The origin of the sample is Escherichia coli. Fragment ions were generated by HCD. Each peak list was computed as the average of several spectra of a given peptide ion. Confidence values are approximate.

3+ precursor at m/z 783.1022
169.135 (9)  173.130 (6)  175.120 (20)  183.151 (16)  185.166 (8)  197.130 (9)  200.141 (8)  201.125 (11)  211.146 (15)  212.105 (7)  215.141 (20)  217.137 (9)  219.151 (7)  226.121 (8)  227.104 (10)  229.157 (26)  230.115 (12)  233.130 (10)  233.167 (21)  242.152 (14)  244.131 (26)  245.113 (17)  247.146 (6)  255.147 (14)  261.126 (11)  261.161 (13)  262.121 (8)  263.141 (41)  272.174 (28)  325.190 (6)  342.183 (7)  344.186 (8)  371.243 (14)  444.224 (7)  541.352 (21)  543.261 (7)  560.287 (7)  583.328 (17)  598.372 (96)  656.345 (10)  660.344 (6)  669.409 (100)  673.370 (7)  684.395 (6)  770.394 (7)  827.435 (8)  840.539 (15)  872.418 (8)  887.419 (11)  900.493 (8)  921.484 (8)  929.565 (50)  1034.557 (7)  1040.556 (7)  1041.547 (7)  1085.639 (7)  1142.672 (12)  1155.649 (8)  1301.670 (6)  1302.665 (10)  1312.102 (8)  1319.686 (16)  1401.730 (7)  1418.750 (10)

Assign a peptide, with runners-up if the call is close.
#1 FGGNLALNLGTFGGVFIAGGIVPR, 0.99

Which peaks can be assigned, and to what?
- internal-VP-CO, 169.14
- y1, 175.12
- internal-VP, 197.13
- internal-VF-CO, 219.15
- internal-FI-CO, 233.17
- internal-IAG, 242.15
- internal-VF, 247.15
- y2-NH3, 255.15
- internal-FI, 261.16
- b3, 262.12
- y2, 272.17
- internal-GGNL, 342.18
- y3, 371.24
- y5, 541.35
- b6-NH3, 543.26
- b6, 560.29
- y6, 598.37
- b7-NH3, 656.35
- y7, 669.41
- b7, 673.37
- b8-NH3, 770.39
- b9, 900.49
- y9, 929.57
- b11-H2O, 1040.56
- b11-NH3, 1041.55
- y12, 1142.67
- b14-H2O, 1301.67
- b14-NH3, 1302.67
- b14, 1319.69
- b15-NH3, 1401.73
- b15, 1418.75

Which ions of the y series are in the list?
y1, y2, y3, y5, y6, y7, y9 and y12.

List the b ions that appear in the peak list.
b3, b6, b7, b9, b14 and b15.

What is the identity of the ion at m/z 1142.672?
That peak, m/z 1142.672, is y12: the last 12 residues (GGVFIAGGIVPR), charge 1+.